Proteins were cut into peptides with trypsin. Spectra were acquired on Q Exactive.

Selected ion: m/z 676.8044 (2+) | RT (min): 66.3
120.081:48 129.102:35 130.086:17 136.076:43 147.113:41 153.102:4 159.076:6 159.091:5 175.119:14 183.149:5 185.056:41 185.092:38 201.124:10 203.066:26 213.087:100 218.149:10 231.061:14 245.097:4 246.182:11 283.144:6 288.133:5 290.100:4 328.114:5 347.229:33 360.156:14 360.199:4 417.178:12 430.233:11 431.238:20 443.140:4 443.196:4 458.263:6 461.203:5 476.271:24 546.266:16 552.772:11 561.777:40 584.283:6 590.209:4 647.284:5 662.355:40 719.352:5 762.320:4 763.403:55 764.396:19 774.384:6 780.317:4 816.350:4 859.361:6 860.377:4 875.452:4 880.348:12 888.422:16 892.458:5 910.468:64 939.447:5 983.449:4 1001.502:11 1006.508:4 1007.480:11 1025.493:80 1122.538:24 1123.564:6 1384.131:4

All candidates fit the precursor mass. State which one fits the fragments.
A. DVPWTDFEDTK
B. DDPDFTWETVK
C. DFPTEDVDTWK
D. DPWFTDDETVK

B, that is, DDPDFTWETVK.

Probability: 99%
Annotation: 147.113 y1 +K; 246.182 y2 +V; 347.229 y3 +T; 476.271 y4 +E; 662.355 y5 +W; 763.403 y6 +T; 910.468 y7 +F; 1025.493 y8 +D; 1122.538 y9 +P; 561.777 y9^2; 231.061 b2 +DD; 328.114 b3 +P; 443.140 b4 +D; 590.209 b5 +F; 129.102 y1-H2O; 130.086 y1-NH3; 458.263 y4-H2O; 892.458 y7-H2O; 1007.480 y8-H2O; 552.772 y9-H2O^2; 203.066 a2; 185.092 internal DP-CO; 201.124 internal TV; 213.087 internal DP; 288.133 internal TW; 360.156 internal PDF; 417.178 internal TWE; 461.203 internal PDFT; 647.284 internal PDFTW; 120.081 immonium F; 159.091 immonium W